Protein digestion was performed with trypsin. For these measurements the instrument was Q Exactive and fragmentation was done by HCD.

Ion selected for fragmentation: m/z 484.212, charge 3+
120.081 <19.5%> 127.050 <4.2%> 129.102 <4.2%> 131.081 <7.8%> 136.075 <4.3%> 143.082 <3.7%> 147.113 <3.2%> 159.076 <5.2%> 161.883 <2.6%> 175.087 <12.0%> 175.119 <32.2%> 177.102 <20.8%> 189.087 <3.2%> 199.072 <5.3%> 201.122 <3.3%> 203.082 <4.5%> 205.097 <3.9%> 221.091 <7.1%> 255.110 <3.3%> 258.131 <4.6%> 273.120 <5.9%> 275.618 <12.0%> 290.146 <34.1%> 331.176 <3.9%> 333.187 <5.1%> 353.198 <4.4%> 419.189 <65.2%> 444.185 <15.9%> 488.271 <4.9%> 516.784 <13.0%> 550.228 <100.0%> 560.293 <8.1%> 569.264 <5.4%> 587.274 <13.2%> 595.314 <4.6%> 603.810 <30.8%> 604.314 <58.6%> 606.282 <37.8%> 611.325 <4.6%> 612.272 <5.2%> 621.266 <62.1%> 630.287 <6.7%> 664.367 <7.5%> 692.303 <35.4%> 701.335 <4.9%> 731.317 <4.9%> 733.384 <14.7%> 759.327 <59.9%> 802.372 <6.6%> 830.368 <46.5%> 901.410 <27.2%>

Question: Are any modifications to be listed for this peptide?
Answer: Nope.

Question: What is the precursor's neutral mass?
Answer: Multiplying (m/z − 1.00728) by 3 gives a neutral mass of 1449.614 Da.

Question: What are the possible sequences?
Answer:
#1 GDDRVSEAAMEDR 0.99

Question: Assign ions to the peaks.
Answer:
mz,ion
143.082,internal AA
175.119,y1
273.120,y2-NH3
275.618,y4(2+)
290.146,y2
419.189,y3
444.185,b4
550.228,y4
612.272,b6-H2O
621.266,y5
630.287,b6
692.303,y6
759.327,b7
802.372,a8
830.368,b8

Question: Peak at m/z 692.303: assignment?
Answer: m/z 692.303 represents y6, namely the last 6 residues (AAMEDR), charge 1+.

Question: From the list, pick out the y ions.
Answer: y1, y2, y3, y4, y5 and y6.